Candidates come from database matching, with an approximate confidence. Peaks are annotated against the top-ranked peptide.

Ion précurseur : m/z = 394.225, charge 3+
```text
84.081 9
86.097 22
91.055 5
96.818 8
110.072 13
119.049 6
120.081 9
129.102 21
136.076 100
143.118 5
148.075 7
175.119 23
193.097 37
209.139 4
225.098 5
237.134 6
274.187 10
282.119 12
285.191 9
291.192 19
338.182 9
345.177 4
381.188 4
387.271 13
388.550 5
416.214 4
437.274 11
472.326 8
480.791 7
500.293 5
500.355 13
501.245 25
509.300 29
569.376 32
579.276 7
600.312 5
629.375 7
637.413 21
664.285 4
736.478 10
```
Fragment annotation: y1 175.119, y2 274.187, y3 387.271, y4 500.355, y5 637.413, y6 736.478, y7(2+) 437.274, y8(2+) 480.791, y9(2+) 509.300, y9-H2O(2+) 500.293, a2 193.097, prec-NH3(3+) 388.550, internal HV-CO 209.139, internal SH 225.098, internal HV 237.134, internal GSH 282.119, internal GSHV 381.188, imm(L/I) 86.097, imm(H) 110.072, imm(Y) 136.076
ID: YGSHVHLIVR
P(correct): 99%
Monoisotopic mass: 1179.6513 Da
Intensity explained: 63%
Bonds covered: 9 of 9
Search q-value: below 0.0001
Observed mass: 1179.653 Da
Residues the ladder does not order: none

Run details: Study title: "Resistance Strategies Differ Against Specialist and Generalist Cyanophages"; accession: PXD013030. Sample conditions: organism: Synechococcus; treatment: uninfected. Enzyme: trypsin. Instrument: Q Exactive, HCD.